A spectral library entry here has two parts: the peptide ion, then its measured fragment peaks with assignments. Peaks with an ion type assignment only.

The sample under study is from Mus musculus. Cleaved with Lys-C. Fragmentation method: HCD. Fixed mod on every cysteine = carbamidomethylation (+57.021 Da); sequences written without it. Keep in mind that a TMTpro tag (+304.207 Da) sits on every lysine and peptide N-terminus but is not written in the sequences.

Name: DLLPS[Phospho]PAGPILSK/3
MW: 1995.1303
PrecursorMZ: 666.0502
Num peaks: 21
155.081 10 int GP
183.113 4 int LS-H2O
183.149 21 int LP-CO
201.123 14 int LS
211.144 12 int LP
268.165 7 int GPI
305.214 9 whole tag
420.241 10 b1
431.290 6 y5 2+
451.320 73 y1
533.325 27 b2
538.352 63 y2
618.414 10 a3
646.409 100 b3
651.436 49 y3
764.519 7 y4
812.484 15 b5-H3PO4
861.573 10 y5
918.594 7 y6
980.573 7 b7-H3PO4
1037.594 12 b8-H3PO4
Chance of being right: 0.99

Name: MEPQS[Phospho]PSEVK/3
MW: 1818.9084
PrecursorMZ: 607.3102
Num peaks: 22
157.097 4 int PS-CO
167.081 10 int PS-H2O
185.092 7 int PS
226.118 10 int PQ
296.124 5 int PSE-H2O
305.215 5 whole tag
314.134 4 int PSE
432.260 13 y5 2+
436.255 33 b1
451.320 87 y1
466.772 12 y6-H3PO4 2+
537.302 14 a2
550.388 63 y2
565.297 100 b2
661.421 7 y3-H2O
662.351 6 b3
679.430 27 y3
748.453 7 y4-H2O
766.463 28 y4
790.408 26 b4
859.430 30 b5-H3PO4
863.516 12 y5
Chance of being right: 0.99